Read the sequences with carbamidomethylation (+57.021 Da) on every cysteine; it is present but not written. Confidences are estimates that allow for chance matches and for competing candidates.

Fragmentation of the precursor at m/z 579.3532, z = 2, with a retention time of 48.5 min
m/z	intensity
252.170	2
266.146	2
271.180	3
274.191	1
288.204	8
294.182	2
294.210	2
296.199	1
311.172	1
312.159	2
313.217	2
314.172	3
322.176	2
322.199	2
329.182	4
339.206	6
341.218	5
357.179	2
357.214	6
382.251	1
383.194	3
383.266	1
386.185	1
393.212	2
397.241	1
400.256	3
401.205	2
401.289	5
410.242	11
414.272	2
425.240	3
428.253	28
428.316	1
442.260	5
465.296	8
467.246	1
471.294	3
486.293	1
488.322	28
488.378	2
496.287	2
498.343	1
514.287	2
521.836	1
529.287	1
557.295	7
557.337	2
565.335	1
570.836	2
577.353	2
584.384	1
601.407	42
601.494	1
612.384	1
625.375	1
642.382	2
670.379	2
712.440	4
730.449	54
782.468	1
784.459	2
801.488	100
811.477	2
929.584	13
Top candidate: DLKAELSLLR
Confidence: 99%
Other contenders: none
Elemental formula: C51H92N14O16; Calculated mass: 1156.6816 Da; Precursor error: +8.9 ppm; Bond coverage: 8 of 9; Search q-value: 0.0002; From protein: Predicted protein (F2E6K2); Order taken from the database: L9-R10
Ions assigned: y2 +LR at 288.20, y3 +L at 401.29, y4 +S at 488.32, y5 +L at 601.41, y6 +E at 730.45, y7 +A at 801.49, y8 +K at 929.58, y8++ at 465.30, y9++ +L at 521.84, b3 +DLK at 357.21, b4 +A at 428.25, b5 +E at 557.30, b6 +L at 670.38, y2-NH3 at 271.18, y4-NH3 at 471.29, y5-NH3 at 584.38, y6-H2O at 712.44, y7-NH3 at 784.46, b3-H2O at 339.21, b4-H2O at 410.24, a4 at 400.26, a6 at 642.38, parent-NH3++ at 570.84, int. KAE-H2O at 311.17, int. AEL at 314.17, int. KAE at 329.18, int. AELS at 401.21

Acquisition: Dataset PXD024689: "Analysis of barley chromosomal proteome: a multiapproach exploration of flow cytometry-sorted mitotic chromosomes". Organism: Hordeum vulgare. Sample details: strain: Morex. Enzyme: trypsin. These spectra were measured on maXis.